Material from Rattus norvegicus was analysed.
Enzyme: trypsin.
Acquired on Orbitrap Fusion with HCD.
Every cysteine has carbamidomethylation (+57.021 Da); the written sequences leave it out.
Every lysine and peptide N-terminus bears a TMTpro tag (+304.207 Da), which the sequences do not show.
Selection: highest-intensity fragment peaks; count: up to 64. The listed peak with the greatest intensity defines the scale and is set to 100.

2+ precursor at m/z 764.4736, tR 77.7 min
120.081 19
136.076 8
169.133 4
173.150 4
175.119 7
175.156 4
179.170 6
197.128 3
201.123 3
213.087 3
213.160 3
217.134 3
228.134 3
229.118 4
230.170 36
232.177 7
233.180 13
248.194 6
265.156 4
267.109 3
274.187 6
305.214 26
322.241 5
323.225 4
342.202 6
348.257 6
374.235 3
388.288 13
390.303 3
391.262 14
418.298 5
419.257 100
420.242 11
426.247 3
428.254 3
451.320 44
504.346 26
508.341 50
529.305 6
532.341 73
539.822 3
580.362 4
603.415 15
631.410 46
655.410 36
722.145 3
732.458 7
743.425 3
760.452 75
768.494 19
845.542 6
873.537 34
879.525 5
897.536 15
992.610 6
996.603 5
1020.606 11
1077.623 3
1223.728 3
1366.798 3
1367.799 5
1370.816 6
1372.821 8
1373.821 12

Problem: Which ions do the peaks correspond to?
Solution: 120.081 immonium F | 201.123 internal-VE-CO | 213.160 internal-LV | 229.118 internal-VE | 305.214 whole tag | 342.202 internal-LVE | 391.262 a1 | 419.257 b1 | 451.320 y1 | 504.346 a2 | 508.341 y2 | 532.341 b2 | 603.415 a3 | 631.410 b3 | 655.410 y3 | 732.458 a4 | 743.425 b4-NH3 | 760.452 b4 | 768.494 y4 | 845.542 a5 | 873.537 b5 | 879.525 y5-H2O | 897.536 y5 | 992.610 a6 | 996.603 y6 | 1020.606 b6 | 1077.623 b7

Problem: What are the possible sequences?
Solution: {"NLVELFGK": "secure, 99%"}

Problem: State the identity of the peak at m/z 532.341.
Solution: What appears at m/z 532.341 is b2, namely the first 2 residues (NL), charge 1+.

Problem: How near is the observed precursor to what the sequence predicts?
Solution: The calculated m/z equals 764.4732; accordingly, the error equals +0.6 ppm.

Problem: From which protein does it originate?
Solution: Integral membrane protein 2 (Itm2a, A0ABZ3NND9), residues 197 to 204.